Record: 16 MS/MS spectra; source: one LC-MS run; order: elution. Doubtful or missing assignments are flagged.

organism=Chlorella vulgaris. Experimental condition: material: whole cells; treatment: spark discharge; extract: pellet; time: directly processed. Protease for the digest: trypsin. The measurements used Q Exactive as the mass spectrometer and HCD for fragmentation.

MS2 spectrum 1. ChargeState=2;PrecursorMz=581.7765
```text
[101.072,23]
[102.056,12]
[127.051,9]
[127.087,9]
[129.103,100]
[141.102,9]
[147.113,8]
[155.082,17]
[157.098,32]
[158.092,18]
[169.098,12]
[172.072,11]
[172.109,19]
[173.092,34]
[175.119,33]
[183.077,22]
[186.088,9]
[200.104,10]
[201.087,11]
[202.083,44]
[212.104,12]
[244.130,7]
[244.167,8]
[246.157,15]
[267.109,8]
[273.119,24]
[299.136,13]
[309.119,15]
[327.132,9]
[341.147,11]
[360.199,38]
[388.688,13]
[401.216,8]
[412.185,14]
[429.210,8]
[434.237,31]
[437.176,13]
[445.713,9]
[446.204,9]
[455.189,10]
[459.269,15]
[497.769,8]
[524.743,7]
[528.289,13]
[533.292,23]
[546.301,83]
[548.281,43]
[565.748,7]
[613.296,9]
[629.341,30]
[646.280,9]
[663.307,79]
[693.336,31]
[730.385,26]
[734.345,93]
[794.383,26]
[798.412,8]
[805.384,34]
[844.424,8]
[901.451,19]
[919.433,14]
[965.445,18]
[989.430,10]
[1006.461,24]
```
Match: GVSNAAN[Deamidated]NSATR
Conf.: probable, 95%
Ion assignments: 129.103 (a_2), 155.082 (internal-AT-H2O), 157.098 (b_2), 158.092 (y_1-NH3), 173.092 (internal-AT), 175.119 (y_1), 186.088 (internal-NA), 202.083 (internal-SN), 244.130 (b_3), 273.119 (internal-SNA), 341.147 (b_4-NH3), 401.216 (a_5), 412.185 (b_5-NH3), 429.210 (b_5), 434.237 (y_4), 548.281 (y_5), 646.280 (y_6-NH3), 663.307 (y_6), 734.345 (y_7), 805.384 (y_8), 919.433 (y_9), 989.430 (y_10-NH3), 1006.461 (y_10)

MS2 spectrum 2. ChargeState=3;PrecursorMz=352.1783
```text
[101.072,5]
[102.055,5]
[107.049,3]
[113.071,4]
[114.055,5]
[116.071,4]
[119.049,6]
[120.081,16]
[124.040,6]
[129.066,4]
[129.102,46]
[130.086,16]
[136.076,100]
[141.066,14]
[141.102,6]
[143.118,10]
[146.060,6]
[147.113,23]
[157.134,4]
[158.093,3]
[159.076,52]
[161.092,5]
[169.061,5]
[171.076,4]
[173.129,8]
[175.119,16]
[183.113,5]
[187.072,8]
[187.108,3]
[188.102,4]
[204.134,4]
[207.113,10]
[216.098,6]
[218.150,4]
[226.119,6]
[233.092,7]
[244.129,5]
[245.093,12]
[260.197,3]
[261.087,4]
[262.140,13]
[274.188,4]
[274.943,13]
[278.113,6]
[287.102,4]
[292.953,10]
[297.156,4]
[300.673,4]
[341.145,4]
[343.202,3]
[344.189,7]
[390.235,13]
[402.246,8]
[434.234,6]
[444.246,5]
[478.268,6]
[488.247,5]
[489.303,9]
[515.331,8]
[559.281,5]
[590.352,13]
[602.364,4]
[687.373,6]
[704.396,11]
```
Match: DAYNTVKDK selected as M+1
Conf.: secure, 99%
Ion assignments: 129.102 (y_1-H2O), 130.086 (y_1-NH3), 136.076 (imm Y), 147.113 (y_1), 159.076 (a_2), 169.061 (b_2-H2O), 187.072 (b_2), 187.108 (y_3-NH3^2+), 188.102 (internal-NT-CO), 216.098 (internal-NT), 244.129 (y_2-H2O), 262.140 (y_2), 278.113 (internal-YN), 344.189 (y_6-NH3^2+), 390.235 (y_3), 434.234 (y_7^2+), 444.246 (internal-TVKD), 489.303 (y_4), 590.352 (y_5), 687.373 (y_6-NH3), 704.396 (y_6)

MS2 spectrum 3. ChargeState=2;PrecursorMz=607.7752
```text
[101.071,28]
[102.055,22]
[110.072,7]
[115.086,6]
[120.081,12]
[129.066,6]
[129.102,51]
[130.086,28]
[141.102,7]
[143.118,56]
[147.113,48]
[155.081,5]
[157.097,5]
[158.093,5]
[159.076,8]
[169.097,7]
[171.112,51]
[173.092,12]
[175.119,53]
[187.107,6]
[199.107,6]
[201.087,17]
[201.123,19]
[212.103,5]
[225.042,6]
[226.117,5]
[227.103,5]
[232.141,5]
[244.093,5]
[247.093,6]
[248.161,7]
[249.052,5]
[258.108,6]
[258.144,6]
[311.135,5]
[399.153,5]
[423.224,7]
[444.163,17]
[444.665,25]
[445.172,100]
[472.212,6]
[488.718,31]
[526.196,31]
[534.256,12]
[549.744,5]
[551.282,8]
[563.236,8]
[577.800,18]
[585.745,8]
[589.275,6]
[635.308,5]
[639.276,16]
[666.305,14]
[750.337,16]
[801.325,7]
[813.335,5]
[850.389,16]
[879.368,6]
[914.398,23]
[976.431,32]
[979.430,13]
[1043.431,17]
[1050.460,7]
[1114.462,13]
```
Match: VAETM[Oxidation]DQFEK selected as M+1
Conf.: secure, 99%
Ion assignments: 101.071 (imm Q), 102.055 (imm E), 120.081 (imm F), 129.102 (y_1-H2O), 130.086 (y_1-NH3), 143.118 (a_2), 147.113 (y_1), 171.112 (b_2), 258.144 (y_2-H2O), 423.224 (y_3), 534.256 (y_4-NH3), 551.282 (y_4), 666.305 (y_5), 813.335 (y_6), 850.389 (y_7-CH4SO), 914.398 (y_7), 979.430 (y_8-CH4SO), 1043.431 (y_8), 1114.462 (y_9)

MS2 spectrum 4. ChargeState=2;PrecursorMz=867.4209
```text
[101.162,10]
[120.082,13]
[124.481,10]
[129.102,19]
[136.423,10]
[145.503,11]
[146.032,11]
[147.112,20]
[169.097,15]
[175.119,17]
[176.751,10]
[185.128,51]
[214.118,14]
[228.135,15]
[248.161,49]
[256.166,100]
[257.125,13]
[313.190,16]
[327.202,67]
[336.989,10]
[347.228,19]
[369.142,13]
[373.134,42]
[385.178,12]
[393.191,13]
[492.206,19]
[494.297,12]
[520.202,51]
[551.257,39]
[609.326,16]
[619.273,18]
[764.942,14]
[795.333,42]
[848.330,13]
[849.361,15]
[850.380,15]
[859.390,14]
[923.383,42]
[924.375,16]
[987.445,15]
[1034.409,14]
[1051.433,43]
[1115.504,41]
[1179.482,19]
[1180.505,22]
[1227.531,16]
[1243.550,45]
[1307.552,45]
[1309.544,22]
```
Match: LAAAVQQQQEDSAAM[Oxidation]R selected as M+1
Conf.: secure, 99%
Ion assignments: 175.119 (y_1), 185.128 (b_2), 214.118 (internal-AAA), 256.166 (b_3), 327.202 (b_4), 373.134 (internal-QED), 393.191 (y_3), 551.257 (y_5), 795.333 (y_7), 859.390 (y_8-CH4SO), 923.383 (y_8), 987.445 (y_9-CH4SO), 1034.409 (y_9-NH3), 1051.433 (y_9), 1115.504 (y_10-CH4SO), 1307.552 (y_11)

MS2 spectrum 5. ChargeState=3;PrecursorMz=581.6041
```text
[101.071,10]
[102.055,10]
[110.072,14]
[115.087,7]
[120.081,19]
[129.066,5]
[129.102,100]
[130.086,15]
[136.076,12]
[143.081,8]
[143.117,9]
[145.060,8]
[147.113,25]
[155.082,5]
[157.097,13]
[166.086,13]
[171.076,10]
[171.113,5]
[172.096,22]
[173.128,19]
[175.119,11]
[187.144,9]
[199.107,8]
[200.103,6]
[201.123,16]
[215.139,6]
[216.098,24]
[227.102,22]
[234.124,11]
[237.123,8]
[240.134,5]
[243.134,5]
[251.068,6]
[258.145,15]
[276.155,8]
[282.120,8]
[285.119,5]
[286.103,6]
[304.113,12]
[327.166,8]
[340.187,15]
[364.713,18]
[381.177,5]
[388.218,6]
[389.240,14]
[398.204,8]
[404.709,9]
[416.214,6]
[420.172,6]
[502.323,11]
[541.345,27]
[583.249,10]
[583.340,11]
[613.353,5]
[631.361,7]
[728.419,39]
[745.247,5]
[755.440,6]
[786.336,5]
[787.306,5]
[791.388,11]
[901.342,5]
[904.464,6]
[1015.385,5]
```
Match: GVGSHM[Oxidation]SDNNPEILEK
Conf.: probable, 85%
Other contenders: GVGSH[Oxidation]MSDNNPEILEK (outside chance, 15%)
The peaks do not settle the modification site.
Ion assignments under the best match: 102.055 (imm E), 110.072 (imm H), 129.102 (a_2), 130.086 (y_1-NH3), 147.113 (y_1), 157.097 (b_2), 258.145 (y_2-H2O), 276.155 (y_2), 282.120 (internal-GSH), 340.187 (internal-PEI), 364.713 (y_6^2+), 389.240 (y_3), 502.323 (y_4), 613.353 (y_5-H2O), 631.361 (y_5), 728.419 (y_6), 787.306 (b_8), 901.342 (b_9), 1015.385 (b_10)

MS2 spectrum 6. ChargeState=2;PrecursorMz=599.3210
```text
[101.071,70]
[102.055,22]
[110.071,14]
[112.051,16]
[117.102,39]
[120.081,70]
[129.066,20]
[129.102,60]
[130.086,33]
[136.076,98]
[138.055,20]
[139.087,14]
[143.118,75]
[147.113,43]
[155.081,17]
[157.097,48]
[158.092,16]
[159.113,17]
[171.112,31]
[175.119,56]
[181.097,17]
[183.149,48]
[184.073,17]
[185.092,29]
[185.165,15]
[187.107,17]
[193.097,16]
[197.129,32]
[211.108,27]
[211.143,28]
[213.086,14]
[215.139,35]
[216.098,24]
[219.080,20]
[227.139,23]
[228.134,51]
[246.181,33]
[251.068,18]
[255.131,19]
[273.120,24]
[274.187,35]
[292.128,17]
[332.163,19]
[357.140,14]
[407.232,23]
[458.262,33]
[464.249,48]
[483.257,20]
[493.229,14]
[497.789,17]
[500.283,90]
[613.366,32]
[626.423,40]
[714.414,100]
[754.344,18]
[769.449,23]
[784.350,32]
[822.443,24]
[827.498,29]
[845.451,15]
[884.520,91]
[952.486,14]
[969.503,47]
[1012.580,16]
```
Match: VQFSSALGPYK selected as M+1
Conf.: secure, 99%
Ion assignments: 101.071 (imm Q), 120.081 (imm F), 129.102 (y_1-H2O), 130.086 (y_1-NH3), 136.076 (imm Y), 147.113 (y_1), 211.108 (b_2-NH3), 228.134 (b_2), 407.232 (y_3), 464.249 (y_4), 822.443 (y_8), 952.486 (y_9-NH3), 969.503 (y_9)

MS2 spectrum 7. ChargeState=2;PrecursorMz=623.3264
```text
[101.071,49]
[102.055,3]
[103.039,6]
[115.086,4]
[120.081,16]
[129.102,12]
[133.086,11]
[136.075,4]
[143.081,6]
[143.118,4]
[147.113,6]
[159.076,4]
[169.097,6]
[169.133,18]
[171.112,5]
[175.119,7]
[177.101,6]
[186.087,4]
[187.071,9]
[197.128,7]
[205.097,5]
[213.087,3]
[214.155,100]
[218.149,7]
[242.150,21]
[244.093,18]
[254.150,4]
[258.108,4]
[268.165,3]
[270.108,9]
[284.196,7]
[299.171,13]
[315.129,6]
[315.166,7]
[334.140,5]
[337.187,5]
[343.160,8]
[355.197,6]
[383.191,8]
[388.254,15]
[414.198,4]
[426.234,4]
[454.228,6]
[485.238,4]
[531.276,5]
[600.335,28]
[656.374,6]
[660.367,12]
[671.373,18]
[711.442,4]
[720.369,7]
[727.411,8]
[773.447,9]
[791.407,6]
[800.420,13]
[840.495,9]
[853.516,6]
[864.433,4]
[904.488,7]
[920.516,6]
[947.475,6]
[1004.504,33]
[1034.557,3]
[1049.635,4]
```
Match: [Carbamidomethyl]-ALGFEAPDGLAK
Conf.: favoured, 70%
Ion assignments: 101.071 (a_1), 102.055 (imm E), 120.081 (imm F), 129.102 (y_1-H2O), 143.118 (internal-LG-CO), 147.113 (y_1), 169.097 (internal-AP), 171.112 (internal-LG), 177.101 (internal-GF-CO), 205.097 (internal-GF), 213.087 (internal-PD), 214.155 (a_2), 218.149 (y_2), 242.150 (b_2), 270.108 (internal-PDG), 299.171 (b_3), 334.140 (internal-GFE), 383.191 (internal-PDGL), 388.254 (y_4), 454.228 (internal-PDGLA), 600.335 (y_6), 671.373 (y_7), 800.420 (y_8), 947.475 (y_9), 1004.504 (y_10)

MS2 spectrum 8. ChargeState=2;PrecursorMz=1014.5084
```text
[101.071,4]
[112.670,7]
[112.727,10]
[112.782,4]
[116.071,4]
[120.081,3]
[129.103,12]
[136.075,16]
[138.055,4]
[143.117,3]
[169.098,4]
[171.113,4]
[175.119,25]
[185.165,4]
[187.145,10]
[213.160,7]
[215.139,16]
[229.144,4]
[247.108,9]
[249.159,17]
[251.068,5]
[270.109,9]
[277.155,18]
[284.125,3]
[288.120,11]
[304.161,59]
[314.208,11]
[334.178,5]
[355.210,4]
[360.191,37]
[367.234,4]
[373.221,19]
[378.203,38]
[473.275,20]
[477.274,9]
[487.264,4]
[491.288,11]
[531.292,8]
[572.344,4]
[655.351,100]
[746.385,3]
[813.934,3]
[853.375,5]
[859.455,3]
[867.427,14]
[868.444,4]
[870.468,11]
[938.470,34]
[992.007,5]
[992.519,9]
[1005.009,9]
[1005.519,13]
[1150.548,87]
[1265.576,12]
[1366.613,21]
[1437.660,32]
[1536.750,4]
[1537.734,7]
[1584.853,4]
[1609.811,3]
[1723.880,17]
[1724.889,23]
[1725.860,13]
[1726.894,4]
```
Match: LYTLVATDPDAPDPANPTR selected as M+1
Conf.: secure, 99%
Ion assignments: 136.075 (imm Y), 143.117 (internal-VA-CO), 169.098 (internal-AP), 171.113 (internal-VA), 175.119 (y_1), 185.165 (internal-LV-CO), 187.145 (internal-TL-CO), 213.160 (internal-LV), 215.139 (internal-TL), 249.159 (a_2), 270.109 (internal-ATD-H2O), 277.155 (b_2), 284.125 (internal-PDA), 288.120 (internal-ATD), 314.208 (internal-TLV), 355.210 (y_3-H2O), 360.191 (b_3-H2O), 373.221 (y_3), 378.203 (b_3), 473.275 (b_4-H2O), 477.274 (internal-YTLV), 487.264 (y_4), 491.288 (b_4), 572.344 (b_5-H2O), 655.351 (y_6), 859.455 (b_8-H2O), 867.427 (y_8), 938.470 (y_9), 1005.009 (precursor-H2O^2+), 1005.519 (precursor-H2O^2+ M+1), 1150.548 (y_11), 1265.576 (y_12), 1366.613 (y_13), 1437.660 (y_14)

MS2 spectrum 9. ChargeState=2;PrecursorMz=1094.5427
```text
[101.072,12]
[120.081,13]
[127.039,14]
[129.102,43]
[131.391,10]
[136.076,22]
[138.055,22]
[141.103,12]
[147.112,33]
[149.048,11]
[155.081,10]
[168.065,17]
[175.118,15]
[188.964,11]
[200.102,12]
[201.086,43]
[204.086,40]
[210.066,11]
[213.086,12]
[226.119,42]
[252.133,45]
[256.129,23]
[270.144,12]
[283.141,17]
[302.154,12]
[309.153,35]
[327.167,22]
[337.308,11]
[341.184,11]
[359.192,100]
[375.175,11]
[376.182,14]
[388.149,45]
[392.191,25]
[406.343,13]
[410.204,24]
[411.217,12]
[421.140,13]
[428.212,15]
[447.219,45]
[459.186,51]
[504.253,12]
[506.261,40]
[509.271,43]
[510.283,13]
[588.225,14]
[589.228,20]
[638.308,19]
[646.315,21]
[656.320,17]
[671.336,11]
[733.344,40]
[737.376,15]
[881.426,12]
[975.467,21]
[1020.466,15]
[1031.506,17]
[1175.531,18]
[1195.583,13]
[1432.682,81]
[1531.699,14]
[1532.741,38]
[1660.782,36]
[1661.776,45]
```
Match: TGPATVEVGSIEALESAQADNK selected as M+1
Conf.: secure, 99%
Ion assignments: 101.072 (imm Q), 129.102 (y_1-H2O), 147.112 (y_1), 226.119 (internal-GPA), 252.133 (internal-PAT-H2O), 256.129 (b_3), 270.144 (internal-PAT), 309.153 (b_4-H2O), 327.167 (b_4), 376.182 (y_3), 410.204 (b_5-H2O), 428.212 (b_5), 447.219 (y_4), 509.271 (b_6-H2O), 638.308 (b_7-H2O), 646.315 (y_6), 656.320 (b_7), 733.344 (y_7), 737.376 (b_8-H2O), 881.426 (b_10-H2O), 975.467 (y_9), 1175.531 (y_11), 1432.682 (y_14), 1660.782 (y_16), 1661.776 (y_16 M+1)

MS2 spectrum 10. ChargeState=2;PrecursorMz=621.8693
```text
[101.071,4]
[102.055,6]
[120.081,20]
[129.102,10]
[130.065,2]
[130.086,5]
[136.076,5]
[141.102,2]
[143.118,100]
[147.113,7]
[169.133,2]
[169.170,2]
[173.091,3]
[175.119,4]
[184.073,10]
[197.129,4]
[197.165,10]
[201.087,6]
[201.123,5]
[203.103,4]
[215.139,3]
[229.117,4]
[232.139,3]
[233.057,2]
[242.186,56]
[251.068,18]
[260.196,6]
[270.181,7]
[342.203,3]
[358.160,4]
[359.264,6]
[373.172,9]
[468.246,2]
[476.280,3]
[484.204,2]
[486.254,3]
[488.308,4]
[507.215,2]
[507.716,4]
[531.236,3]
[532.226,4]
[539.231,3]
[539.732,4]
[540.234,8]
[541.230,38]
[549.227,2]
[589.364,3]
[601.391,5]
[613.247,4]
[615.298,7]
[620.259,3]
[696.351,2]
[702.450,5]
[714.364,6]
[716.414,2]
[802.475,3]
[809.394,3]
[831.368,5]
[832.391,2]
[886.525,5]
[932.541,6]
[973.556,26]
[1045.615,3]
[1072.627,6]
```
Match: [Carbamidomethyl]-LVSGLDIEVLK
Conf.: probable, 90%
Ion assignments: 102.055 (imm E), 129.102 (y_1-H2O), 130.086 (y_1-NH3), 143.118 (a_1), 147.113 (y_1), 201.123 (internal-LD-CO), 229.117 (internal-LD), 242.186 (a_2), 260.196 (y_2), 270.181 (b_2), 342.203 (internal-LDI), 358.160 (internal-DIE), 359.264 (y_3), 373.172 (internal-SGLD), 488.308 (y_4), 601.391 (y_5), 716.414 (y_6), 886.525 (y_8), 973.556 (y_9), 1072.627 (y_10)

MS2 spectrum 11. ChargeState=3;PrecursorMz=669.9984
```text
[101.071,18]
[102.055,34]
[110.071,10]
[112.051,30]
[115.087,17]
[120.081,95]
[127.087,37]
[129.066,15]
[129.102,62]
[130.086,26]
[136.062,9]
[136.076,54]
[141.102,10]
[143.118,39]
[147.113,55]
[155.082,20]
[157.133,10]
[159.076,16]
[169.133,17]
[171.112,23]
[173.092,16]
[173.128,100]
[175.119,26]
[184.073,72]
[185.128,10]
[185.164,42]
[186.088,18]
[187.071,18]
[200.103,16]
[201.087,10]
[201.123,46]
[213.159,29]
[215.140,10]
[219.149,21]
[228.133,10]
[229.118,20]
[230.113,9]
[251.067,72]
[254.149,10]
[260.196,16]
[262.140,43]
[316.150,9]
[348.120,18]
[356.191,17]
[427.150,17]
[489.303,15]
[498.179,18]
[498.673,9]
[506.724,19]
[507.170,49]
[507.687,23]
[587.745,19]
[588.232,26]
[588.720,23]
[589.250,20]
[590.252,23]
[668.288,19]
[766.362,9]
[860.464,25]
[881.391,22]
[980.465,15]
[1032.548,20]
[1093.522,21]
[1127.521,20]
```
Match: SIDADDSGTITAEELSAALK selected as M+1
Conf.: probable, 90%
Ion assignments: 102.055 (imm E), 129.102 (y_1-H2O), 130.086 (y_1-NH3), 147.113 (y_1), 173.128 (a_2), 201.123 (b_2), 260.196 (y_2), 316.150 (b_3), 489.303 (y_5), 860.464 (y_8), 1032.548 (y_10)

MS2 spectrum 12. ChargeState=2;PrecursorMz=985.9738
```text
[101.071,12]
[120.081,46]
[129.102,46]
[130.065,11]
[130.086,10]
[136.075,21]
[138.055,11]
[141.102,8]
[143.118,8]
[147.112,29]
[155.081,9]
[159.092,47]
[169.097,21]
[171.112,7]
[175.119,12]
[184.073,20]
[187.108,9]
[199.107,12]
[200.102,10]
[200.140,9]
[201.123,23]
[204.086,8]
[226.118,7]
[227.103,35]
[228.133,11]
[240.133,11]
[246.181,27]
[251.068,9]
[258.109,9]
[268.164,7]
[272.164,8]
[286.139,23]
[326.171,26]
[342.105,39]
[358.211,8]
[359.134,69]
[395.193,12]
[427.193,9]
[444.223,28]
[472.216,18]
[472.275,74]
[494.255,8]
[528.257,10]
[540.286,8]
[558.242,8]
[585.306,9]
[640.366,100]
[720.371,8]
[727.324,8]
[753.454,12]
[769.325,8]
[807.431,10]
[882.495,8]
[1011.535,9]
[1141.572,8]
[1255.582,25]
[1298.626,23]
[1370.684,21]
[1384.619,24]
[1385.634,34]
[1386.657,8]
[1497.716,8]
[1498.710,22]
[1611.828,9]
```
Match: WGDLLEDEEELPAPEVK selected as M+2
Conf.: secure, 99%
Ion assignments: 129.102 (y_1-H2O), 130.086 (y_1-NH3), 147.112 (y_1), 159.092 (imm W), 246.181 (y_2), 286.139 (internal-GDL), 326.171 (internal-PEV), 359.134 (b_3), 395.193 (internal-PAPE), 444.223 (a_4), 472.216 (b_4), 472.275 (y_4), 585.306 (b_5), 640.366 (y_6), 753.454 (y_7), 882.495 (y_8), 1011.535 (y_9), 1255.582 (y_11), 1497.716 (y_13), 1498.710 (y_13 M+1)

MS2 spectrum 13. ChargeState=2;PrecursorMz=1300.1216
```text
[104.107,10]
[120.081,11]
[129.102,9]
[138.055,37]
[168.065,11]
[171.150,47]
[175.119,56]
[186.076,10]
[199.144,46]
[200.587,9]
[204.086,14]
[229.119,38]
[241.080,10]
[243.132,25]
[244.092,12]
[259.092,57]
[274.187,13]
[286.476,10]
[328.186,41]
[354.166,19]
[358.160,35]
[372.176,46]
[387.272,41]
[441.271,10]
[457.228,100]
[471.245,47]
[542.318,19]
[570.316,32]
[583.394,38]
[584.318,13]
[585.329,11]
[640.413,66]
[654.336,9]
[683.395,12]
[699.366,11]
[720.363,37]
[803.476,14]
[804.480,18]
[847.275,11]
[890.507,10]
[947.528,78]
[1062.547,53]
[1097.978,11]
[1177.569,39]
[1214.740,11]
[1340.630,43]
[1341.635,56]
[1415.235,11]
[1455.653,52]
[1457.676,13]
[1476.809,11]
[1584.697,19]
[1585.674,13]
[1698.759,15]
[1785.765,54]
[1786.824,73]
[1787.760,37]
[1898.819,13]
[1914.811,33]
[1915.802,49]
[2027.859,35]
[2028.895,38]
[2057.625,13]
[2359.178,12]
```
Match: VVEELLESNEDYDDGSYGPVLVR selected as M+2
Conf.: secure, 99%
Ion assignments: 171.150 (a_2), 175.119 (y_1), 199.144 (b_2), 229.119 (internal-VE), 241.080 (internal-EE-H2O), 243.132 (internal-EL), 244.092 (internal-NE), 259.092 (internal-EE), 274.187 (y_2), 328.186 (b_3), 354.166 (internal-EEL-H2O), 358.160 (internal-VEE), 372.176 (internal-EEL), 387.272 (y_3), 457.228 (b_4), 471.245 (internal-VEEL), 542.318 (a_5), 570.316 (b_5), 583.394 (y_5), 640.413 (y_6), 683.395 (b_6), 803.476 (y_7), 804.480 (y_7 M+1), 890.507 (y_8), 947.528 (y_9), 1062.547 (y_10), 1177.569 (y_11), 1340.630 (y_12), 1341.635 (y_12 M+1), 1455.653 (y_13), 1584.697 (y_14), 1698.759 (y_15), 1785.765 (y_16), 1914.811 (y_17), 1915.802 (y_17 M+1)

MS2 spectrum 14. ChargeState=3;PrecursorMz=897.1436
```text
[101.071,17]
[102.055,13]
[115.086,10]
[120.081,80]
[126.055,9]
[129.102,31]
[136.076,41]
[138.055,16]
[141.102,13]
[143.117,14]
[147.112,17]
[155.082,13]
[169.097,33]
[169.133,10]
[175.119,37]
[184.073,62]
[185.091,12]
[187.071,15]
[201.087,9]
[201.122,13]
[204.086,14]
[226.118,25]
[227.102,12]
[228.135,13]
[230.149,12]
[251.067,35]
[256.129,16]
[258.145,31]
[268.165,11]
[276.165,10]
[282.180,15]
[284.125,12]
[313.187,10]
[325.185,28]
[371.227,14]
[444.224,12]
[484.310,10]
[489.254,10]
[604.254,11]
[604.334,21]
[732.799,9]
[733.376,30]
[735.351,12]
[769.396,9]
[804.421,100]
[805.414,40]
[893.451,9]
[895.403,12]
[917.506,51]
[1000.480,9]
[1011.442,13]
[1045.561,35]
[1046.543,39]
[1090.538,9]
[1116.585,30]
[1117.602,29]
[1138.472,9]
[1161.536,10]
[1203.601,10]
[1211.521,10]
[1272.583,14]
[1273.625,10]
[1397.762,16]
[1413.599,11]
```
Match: FGSPFAQQLNLSPALAQLAETQVTR selected as M+2
Conf.: secure, 98%
Ion assignments: 101.071 (imm Q), 102.055 (imm E), 120.081 (imm F), 175.119 (y_1), 256.129 (internal-SPA), 276.165 (y_2), 282.180 (internal-PAL), 313.187 (internal-LAQ), 444.224 (internal-PFAQ), 604.334 (y_5), 733.376 (y_6), 735.351 (b_7), 804.421 (y_7), 917.506 (y_8), 1045.561 (y_9), 1090.538 (b_10), 1116.585 (y_10), 1203.601 (b_11), 1273.625 (b_12-NH3), 1397.762 (y_13)

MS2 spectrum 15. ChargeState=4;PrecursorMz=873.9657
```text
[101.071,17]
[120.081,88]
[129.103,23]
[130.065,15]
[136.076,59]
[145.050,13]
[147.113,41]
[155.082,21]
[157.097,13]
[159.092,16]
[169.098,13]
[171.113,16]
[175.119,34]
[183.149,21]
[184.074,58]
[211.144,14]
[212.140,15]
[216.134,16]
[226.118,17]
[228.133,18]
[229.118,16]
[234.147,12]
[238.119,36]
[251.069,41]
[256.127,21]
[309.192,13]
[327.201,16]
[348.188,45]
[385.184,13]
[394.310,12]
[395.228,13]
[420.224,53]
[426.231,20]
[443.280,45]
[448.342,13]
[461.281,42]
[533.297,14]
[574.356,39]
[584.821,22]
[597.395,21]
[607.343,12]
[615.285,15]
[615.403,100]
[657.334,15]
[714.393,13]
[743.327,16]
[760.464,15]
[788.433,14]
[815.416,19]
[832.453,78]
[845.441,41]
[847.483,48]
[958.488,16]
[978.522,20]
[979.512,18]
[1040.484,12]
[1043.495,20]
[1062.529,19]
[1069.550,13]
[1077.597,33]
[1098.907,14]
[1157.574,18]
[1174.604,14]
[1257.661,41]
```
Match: LPTTPPPQPGTVAPWTTEQTAQIVMSSVLLNSK selected as M+3
Conf.: probable, 90%
Ion assignments: 101.071 (imm Q), 129.103 (y_1-H2O), 147.113 (y_1), 159.092 (imm W), 183.149 (a_2), 211.144 (b_2), 216.134 (y_2-H2O), 234.147 (y_2), 238.119 (internal-PGT-H2O), 256.127 (internal-PGT), 348.188 (y_3), 385.184 (internal-PWT), 395.228 (b_4-H2O), 420.224 (internal-PPPQ), 461.281 (y_4), 574.356 (y_5), 607.343 (b_6), 760.464 (y_7), 815.416 (b_8-NH3), 832.453 (b_8), 847.483 (y_8), 978.522 (y_9), 1069.550 (b_11-H2O), 1077.597 (y_10), 1257.661 (b_13)

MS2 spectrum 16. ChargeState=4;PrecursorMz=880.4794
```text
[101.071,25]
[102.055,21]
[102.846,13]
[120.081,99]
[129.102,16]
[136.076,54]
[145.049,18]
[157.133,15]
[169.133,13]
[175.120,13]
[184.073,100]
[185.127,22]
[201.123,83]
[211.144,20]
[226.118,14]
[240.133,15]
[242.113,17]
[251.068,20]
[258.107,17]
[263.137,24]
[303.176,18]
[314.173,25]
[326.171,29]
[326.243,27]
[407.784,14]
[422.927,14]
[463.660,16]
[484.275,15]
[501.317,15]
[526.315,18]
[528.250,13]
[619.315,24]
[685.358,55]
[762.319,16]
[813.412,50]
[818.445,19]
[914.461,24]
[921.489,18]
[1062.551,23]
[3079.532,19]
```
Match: LAEIVAVAEAVQGAAPGSIQPLDLAAFTGAPEGVQR selected as M+2
Conf.: probable, 90%
Ion assignments: 101.071 (imm Q), 102.055 (imm E), 120.081 (imm F), 157.133 (a_2), 175.120 (y_1), 185.127 (b_2), 226.118 (internal-APG), 240.133 (internal-AAP), 242.113 (internal-PGS), 303.176 (y_2), 314.173 (b_3), 326.171 (internal-PLD), 526.315 (b_5), 685.358 (y_6), 813.412 (y_8), 914.461 (y_9), 1062.551 (y_21^2+)